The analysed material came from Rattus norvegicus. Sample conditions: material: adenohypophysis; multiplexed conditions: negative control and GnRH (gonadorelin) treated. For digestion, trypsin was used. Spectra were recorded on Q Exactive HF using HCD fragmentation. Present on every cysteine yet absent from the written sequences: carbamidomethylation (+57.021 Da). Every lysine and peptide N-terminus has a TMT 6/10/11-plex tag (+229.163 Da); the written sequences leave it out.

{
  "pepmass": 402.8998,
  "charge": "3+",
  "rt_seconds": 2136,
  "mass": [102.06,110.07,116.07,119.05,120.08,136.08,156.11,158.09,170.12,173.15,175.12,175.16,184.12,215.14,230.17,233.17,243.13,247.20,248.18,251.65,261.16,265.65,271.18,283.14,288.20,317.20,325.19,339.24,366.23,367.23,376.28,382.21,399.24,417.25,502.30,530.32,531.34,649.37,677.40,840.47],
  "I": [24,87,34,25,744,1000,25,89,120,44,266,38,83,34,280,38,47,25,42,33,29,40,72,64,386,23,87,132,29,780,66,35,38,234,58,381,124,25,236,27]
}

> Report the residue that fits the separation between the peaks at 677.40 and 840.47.
The separation is 163.07, consistent with tyrosine (Y) at residue mass 163.06.

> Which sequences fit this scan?
#1 HYFLELR [very strong, 99%]

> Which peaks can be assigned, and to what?
102.06 is imm E; 110.07 is imm H; 120.08 is imm F; 136.08 is imm Y; 158.09 is y1-NH3; 175.12 is y1; 184.12 is b1^2; 215.14 is int(LE-CO); 230.17 is cleaved tag; 233.17 is int(FL-CO); 243.13 is int(LE); 261.16 is int(FL); 265.65 is b2^2; 271.18 is y2-NH3; 288.20 is y2; 339.24 is a1; 367.23 is b1; 399.24 is y3-H2O; 417.25 is y3; 502.30 is a2; 649.37 is a3; 677.40 is y5; 840.47 is y6

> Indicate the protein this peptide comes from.
GPI-N-acetylgalactosamine transferase PGAP4 (Pgap4, Q5EB73), residues 311 to 317.